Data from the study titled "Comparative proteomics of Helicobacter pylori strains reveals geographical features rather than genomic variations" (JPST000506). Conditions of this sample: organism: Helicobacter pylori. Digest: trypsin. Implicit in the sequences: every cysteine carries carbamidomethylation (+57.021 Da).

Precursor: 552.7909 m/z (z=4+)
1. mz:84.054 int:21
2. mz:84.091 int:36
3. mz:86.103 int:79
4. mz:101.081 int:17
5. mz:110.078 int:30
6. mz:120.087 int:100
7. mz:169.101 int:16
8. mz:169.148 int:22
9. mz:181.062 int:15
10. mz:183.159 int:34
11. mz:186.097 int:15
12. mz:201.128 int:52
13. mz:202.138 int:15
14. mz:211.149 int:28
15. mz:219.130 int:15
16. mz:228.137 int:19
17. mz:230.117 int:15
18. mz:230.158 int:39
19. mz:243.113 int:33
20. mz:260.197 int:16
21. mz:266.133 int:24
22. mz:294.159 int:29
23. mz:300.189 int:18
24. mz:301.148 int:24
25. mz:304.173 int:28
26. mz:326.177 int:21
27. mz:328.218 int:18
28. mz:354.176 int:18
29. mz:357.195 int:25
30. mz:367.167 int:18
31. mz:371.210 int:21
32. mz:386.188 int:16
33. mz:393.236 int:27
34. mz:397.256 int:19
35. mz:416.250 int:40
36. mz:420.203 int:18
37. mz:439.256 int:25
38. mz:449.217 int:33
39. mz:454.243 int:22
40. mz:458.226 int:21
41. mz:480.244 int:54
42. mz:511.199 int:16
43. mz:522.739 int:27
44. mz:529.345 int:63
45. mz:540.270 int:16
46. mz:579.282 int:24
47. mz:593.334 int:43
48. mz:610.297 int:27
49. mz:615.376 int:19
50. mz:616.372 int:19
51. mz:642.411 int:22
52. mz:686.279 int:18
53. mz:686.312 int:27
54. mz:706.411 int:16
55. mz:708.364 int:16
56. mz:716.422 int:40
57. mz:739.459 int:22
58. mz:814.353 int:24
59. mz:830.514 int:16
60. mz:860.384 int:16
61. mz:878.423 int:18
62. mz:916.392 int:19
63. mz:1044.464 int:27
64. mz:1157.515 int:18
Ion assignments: 480.24 -> y4, 593.33 -> y5, 416.25 -> y4-CH4SO, 449.22 -> b8-H2O^2, 294.16 -> y2, 686.31 -> b6, 1044.46 -> b9, 393.24 -> y7-H2O^2, 522.74 -> b9^2, 266.13 -> b5-H2O^2, 301.15 -> b3, 579.28 -> b10^2, 814.35 -> b7, 642.41 -> y6-CH4SO, 739.46 -> y7-CH4SO, 458.23 -> b8^2, 300.19 -> LSV internal, 367.17 -> THQ internal, 1157.52 -> b10, 169.10 -> b2-NH3, 706.41 -> y6
Proposed sequence: KGDFTHQTELFTPILSVM(+15.99)K, 99%
Modified residues: oxidation on M18 | Elemental formula: C100H158N24O30S | Theoretical neutral mass: 2207.1296 Da | Precursor mass error: +2.2 ppm | Intensity explained: 33% | Backbone bonds with an ion: 10 of 18 | Observed mass: 2207.134 Da